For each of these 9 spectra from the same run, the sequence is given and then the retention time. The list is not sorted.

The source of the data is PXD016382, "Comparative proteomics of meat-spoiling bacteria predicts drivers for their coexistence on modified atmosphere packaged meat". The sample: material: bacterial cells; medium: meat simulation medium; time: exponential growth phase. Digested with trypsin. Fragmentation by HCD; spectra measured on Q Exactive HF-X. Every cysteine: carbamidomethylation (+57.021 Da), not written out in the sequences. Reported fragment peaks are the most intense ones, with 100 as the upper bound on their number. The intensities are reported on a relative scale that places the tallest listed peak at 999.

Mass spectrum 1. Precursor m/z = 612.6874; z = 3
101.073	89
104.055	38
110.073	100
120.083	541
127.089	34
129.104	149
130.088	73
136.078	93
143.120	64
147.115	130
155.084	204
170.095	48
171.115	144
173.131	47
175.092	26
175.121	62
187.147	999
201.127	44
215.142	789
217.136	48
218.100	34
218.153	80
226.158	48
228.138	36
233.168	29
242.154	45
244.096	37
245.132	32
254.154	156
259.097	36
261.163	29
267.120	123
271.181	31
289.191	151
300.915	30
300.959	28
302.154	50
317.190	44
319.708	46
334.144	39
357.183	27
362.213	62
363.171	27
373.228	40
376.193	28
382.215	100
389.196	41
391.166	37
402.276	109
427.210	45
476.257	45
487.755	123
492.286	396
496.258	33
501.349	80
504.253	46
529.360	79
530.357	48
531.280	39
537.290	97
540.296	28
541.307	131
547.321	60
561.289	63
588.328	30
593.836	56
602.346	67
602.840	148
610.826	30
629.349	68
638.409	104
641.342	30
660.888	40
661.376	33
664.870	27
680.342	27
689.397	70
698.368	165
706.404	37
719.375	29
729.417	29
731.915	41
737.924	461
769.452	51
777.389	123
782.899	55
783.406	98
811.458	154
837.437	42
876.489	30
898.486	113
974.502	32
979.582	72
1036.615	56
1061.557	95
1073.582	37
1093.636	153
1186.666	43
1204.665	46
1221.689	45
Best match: TLFPGVQGGPLMHVIAAK
Confidence: 99%
Annotation:
mz,ion
147.115,y1
218.153,y2
289.191,y3
402.276,y4
501.349,y5
638.409,y6
319.708,y6^2
769.452,y7
979.582,y9
1036.615,y10
1093.636,y11
547.321,y11^2
1221.689,y12
660.888,y13^2
689.397,y14^2
737.924,y15^2
492.286,y15^3
811.458,y16^2
541.307,y16^3
215.142,b2
362.213,b3
129.104,y1-18
130.088,y1-17
201.127,y2-17
271.181,y3-18
1204.665,y12-17
602.840,y12-17^2
729.417,y15-17^2
187.147,a2
127.089,internal-PG-28
155.084,internal-PG
217.136,internal-FP-28
228.138,internal-VQ
233.168,internal-LF-28
245.132,internal-FP
254.154,internal-PGV
261.163,internal-LF
302.154,internal-FPG
382.215,internal-PGVQ
496.258,internal-PGVQGG
101.073,immonium Q
104.055,immonium M
110.073,immonium H
120.083,immonium F
RT (min): 56.7

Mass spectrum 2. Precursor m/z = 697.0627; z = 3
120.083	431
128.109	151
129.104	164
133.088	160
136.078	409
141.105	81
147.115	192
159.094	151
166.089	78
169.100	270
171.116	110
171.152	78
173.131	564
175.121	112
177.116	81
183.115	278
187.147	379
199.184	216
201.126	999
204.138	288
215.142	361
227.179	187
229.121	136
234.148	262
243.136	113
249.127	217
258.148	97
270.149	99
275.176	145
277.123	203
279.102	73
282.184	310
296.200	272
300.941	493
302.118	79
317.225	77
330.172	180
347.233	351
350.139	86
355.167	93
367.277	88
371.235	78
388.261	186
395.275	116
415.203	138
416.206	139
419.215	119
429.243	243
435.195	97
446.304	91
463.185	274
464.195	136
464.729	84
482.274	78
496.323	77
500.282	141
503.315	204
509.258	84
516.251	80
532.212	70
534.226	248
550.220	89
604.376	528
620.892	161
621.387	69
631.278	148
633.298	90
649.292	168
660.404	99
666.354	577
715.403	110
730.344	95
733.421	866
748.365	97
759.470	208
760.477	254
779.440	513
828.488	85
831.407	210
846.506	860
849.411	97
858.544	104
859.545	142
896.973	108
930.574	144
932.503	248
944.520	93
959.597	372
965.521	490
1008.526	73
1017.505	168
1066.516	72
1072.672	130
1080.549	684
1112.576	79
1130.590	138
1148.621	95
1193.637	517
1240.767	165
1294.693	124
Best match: FEDGTVVTPALLIETGVISK
Confidence: 99%
Annotation:
mz,ion
147.115,y1
234.148,y2
347.233,y3
446.304,y4
604.376,y6
733.421,y7
846.506,y8
959.597,y9
1072.672,y10
1240.767,y12
620.892,y12^2
277.123,b2
550.220,b5
649.292,b6
748.365,b7
849.411,b8
1017.505,b10
1130.590,b11
129.104,y1-18
215.142,y4-17^2
715.403,y7-18
828.488,y8-18
532.212,b5-18
631.278,b6-18
730.344,b7-18
831.407,b8-18
1112.576,b11-18
249.127,a2
258.148,internal-GTV
270.149,internal-TPA
282.184,internal-PAL
371.235,internal-TGVI
120.083,immonium F
RT (min): 63.8

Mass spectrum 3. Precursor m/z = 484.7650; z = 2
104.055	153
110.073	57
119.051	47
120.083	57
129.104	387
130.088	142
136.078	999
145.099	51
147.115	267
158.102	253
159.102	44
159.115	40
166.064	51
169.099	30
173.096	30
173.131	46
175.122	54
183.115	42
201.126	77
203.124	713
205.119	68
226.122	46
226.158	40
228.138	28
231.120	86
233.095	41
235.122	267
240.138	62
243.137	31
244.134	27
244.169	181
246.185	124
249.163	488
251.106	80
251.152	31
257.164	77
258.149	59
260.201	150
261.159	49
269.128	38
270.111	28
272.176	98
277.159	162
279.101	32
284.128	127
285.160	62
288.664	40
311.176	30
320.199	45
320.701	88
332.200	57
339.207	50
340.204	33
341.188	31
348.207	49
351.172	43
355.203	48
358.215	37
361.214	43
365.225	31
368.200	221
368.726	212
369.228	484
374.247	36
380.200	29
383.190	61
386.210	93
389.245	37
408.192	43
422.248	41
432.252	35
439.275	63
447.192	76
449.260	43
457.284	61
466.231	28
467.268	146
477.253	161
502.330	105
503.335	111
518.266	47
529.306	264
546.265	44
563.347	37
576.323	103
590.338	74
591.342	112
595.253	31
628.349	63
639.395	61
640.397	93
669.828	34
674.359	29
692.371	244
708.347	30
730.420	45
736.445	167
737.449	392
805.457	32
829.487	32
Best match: YLYPADVK
Confidence: 99%
Annotation:
mz,ion
147.115,y1
246.185,y2
361.214,y3
432.252,y4
529.306,y5
692.371,y6
805.457,y7
277.159,b2
129.104,y1-18
130.088,y1-17
674.359,y6-18
249.163,a2
284.128,internal-PAD
447.192,internal-YPAD
136.078,immonium Y
RT (min): 39.1

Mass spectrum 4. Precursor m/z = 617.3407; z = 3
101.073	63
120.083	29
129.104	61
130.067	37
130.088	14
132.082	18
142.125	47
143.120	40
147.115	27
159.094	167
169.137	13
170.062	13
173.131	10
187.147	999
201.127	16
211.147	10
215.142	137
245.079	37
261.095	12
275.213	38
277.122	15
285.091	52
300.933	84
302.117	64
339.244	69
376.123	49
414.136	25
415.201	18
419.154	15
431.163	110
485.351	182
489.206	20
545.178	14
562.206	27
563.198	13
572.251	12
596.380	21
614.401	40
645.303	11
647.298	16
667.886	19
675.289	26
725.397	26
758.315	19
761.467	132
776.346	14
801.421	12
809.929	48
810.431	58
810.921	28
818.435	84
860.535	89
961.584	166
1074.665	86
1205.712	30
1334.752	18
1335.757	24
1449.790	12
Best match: TIWDEMLTVFEPLKK
Confidence: 99%
Annotation:
mz,ion
147.115,y1
275.213,y2
485.351,y4
614.401,y5
761.467,y6
860.535,y7
961.584,y8
1074.665,y9
1205.712,y10
1334.752,y11
667.886,y11^2
1449.790,y12
725.397,y12^2
818.435,y13^2
215.142,b2
645.303,b5
776.346,b6
129.104,y1-18
130.088,y1-17
596.380,y5-18
809.929,y13-17^2
187.147,a2
173.131,internal-TV-28
201.127,internal-TV
211.147,internal-PL
245.079,internal-DE
261.095,internal-EM
277.122,internal-FE
302.117,internal-WD
339.244,internal-PLK
376.123,internal-DEM
415.201,internal-IWD
431.163,internal-WDE
489.206,internal-DEML
562.206,internal-WDEM
120.083,immonium F
159.094,immonium W
810.431,y13-17^2 M+1
1335.757,y11 M+1
RT (min): 69.2

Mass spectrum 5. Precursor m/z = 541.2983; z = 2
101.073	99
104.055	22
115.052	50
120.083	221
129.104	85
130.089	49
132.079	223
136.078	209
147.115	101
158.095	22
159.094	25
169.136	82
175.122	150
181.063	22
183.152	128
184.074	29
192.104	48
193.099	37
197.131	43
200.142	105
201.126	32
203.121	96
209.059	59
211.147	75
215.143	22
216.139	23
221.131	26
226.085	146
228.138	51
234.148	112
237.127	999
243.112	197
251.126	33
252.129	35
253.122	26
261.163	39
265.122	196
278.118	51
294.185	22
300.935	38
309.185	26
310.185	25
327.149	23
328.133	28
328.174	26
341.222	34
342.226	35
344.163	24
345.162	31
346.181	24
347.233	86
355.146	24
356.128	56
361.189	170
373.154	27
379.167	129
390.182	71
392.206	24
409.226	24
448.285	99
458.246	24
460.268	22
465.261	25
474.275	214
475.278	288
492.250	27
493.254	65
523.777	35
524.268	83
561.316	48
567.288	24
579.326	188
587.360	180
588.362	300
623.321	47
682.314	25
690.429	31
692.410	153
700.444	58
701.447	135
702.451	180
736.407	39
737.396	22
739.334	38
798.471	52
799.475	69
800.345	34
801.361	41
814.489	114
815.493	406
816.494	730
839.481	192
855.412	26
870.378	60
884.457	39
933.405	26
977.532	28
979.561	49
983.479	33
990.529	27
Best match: NQFIMTLSK
Confidence: 99%
Annotation:
mz,ion
147.115,y1
234.148,y2
347.233,y3
448.285,y4
579.326,y5
692.410,y6
839.481,y7
243.112,b2
390.182,b3
129.104,y1-18
130.089,y1-17
216.139,y2-18
561.316,y5-18
226.085,b2-17
373.154,b3-17
101.073,immonium Q
104.055,immonium M
120.083,immonium F
Likely co-fragmented peptide: TYNLLIGER (2+), giving y1 175.122, b2 265.122, y3 361.189, b3 379.167, y4 474.275, b4 492.250, y5 587.360, y6 700.444, y7 814.489
RT (min): 47.2

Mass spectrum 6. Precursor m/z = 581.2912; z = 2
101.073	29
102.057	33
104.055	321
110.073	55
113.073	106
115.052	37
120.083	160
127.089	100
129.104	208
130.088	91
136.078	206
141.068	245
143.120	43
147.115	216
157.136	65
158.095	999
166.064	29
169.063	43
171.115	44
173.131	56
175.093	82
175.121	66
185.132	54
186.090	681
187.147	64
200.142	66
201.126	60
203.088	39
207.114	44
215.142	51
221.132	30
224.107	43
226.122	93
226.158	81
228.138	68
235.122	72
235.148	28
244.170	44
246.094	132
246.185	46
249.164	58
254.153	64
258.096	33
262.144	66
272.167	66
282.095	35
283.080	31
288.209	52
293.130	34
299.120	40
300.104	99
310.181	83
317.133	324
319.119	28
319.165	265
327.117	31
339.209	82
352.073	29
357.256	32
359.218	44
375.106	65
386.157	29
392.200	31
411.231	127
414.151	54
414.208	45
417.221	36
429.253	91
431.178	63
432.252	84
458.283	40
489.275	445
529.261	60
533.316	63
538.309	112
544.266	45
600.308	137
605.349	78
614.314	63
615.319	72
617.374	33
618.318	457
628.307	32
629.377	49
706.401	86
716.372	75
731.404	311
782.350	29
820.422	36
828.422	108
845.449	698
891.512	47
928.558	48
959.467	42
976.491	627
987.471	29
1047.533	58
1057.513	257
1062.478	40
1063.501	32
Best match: NAMNIEGLGDK
Confidence: 99%
Annotation:
mz,ion
147.115,y1
262.144,y2
319.165,y3
432.252,y4
489.275,y5
618.318,y6
731.404,y7
845.449,y8
976.491,y9
1047.533,y10
186.090,b2
317.133,b3
431.178,b4
544.266,b5
129.104,y1-18
130.088,y1-17
600.308,y6-18
828.422,y8-17
959.467,y9-17
169.063,b2-17
299.120,b3-18
300.104,b3-17
414.151,b4-17
158.095,a2
143.120,internal-GL-28
171.115,internal-GL
175.093,internal-AM-28
200.142,internal-NI-28
203.088,internal-AM
228.138,internal-NI
246.094,internal-MN
414.208,internal-NIEG
102.057,immonium E
104.055,immonium M
RT (min): 41.5

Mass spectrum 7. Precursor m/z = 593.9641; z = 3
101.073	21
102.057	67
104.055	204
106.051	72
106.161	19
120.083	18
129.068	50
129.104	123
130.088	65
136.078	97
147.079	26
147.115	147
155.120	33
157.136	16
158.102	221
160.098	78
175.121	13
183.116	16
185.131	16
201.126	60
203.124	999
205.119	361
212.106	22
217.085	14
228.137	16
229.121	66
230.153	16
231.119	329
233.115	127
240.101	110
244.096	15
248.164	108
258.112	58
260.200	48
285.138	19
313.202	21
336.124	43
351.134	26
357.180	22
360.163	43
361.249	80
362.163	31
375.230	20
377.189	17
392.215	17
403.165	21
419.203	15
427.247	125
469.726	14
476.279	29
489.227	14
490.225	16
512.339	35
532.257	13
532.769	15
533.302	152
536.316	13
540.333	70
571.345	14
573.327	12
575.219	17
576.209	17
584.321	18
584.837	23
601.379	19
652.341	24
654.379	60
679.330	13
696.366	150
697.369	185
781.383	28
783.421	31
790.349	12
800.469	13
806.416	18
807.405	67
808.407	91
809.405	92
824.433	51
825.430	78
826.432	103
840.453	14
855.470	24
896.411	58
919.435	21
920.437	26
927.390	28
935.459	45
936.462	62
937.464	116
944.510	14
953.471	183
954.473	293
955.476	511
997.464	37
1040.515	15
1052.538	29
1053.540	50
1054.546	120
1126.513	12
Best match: RGVNLNETDENYDIK
Confidence: 99%
Annotation:
mz,ion
147.115,y1
260.200,y2
375.230,y3
652.341,y5
781.383,y6
896.411,y7
997.464,y8
1126.513,y9
313.202,b3
427.247,b4
540.333,b5
654.379,b6
783.421,b7
392.215,b7^2
129.104,y1-18
130.088,y1-17
490.225,y8-18^2
205.119,b4-18^2
512.339,a5
102.057,immonium E
136.078,immonium Y
RT (min): 37.0

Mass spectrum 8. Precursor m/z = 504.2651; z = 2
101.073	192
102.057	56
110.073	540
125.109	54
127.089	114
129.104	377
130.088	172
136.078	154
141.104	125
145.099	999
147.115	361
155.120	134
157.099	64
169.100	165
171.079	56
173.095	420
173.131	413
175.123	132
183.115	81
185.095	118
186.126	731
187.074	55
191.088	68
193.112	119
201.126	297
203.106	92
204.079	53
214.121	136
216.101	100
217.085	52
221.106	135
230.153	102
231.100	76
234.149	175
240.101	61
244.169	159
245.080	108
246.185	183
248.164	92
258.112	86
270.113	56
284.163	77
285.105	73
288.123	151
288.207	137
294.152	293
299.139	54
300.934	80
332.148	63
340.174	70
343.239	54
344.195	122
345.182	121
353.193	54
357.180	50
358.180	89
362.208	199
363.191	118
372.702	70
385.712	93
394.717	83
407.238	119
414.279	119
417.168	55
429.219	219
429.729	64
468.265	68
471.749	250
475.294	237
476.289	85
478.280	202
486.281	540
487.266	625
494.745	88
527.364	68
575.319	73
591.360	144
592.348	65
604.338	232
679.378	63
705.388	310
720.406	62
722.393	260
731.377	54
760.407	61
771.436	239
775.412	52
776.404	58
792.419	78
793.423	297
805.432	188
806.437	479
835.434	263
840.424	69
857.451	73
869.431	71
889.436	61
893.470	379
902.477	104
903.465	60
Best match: TADEIAIM[+15.9949]K
Confidence: 99%
Annotation:
mz,ion
147.115,y1
294.152,y2
407.238,y3
478.280,y4
591.360,y5
720.406,y6
835.434,y7
173.095,b2
288.123,b3
417.168,b4
129.104,y1-18
130.088,y1-17
230.153,y2-64
343.239,y3-64
414.279,y4-64
527.364,y5-64
771.436,y7-64
270.113,b3-18
145.099,a2
102.057,immonium E
RT (min): 33.2

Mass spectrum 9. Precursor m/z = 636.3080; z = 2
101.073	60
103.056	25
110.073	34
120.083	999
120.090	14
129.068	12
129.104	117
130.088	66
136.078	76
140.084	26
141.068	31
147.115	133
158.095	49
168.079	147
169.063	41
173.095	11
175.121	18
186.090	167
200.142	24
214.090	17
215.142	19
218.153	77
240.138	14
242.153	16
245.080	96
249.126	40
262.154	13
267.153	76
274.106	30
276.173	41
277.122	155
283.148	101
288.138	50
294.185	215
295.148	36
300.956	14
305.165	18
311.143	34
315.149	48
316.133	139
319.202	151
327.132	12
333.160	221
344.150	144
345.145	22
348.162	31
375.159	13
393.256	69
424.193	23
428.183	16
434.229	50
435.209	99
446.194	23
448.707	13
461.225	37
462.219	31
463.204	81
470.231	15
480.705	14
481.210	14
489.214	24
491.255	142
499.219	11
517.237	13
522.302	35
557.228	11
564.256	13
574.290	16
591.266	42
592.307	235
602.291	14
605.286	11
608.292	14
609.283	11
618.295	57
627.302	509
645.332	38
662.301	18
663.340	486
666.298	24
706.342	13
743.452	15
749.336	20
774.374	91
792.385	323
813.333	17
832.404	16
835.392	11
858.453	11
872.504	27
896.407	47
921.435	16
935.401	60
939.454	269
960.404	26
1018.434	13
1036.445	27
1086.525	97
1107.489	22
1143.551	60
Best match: QGFFEATGDTAK
Confidence: 99%
Annotation:
mz,ion
147.115,y1
218.153,y2
319.202,y3
434.229,y4
491.255,y5
592.307,y6
663.340,y7
792.385,y8
939.454,y9
470.231,y9^2
1086.525,y10
1143.551,y11
186.090,b2
333.160,b3
129.104,y1-18
130.088,y1-17
200.142,y2-18
574.290,y6-18
288.138,y6-17^2
645.332,y7-18
774.374,y8-18
921.435,y9-18
461.225,y9-18^2
168.079,b2-18
169.063,b2-17
315.149,b3-18
316.133,b3-17
462.219,b4-18
463.204,b4-17
591.266,b5-18
662.301,b6-18
935.401,b9-18
1036.445,b10-18
1107.489,b11-18
101.073,a1
158.095,a2
305.165,a3
627.302,p-18^2
173.095,internal-AT
249.126,internal-FE-28
267.153,internal-FF-28
274.106,internal-TGD
277.122,internal-FE
295.148,internal-FF
345.145,internal-ATGD
348.162,internal-FEA
375.159,internal-TGDT
424.193,internal-FFE
120.083,immonium F
RT (min): 40.8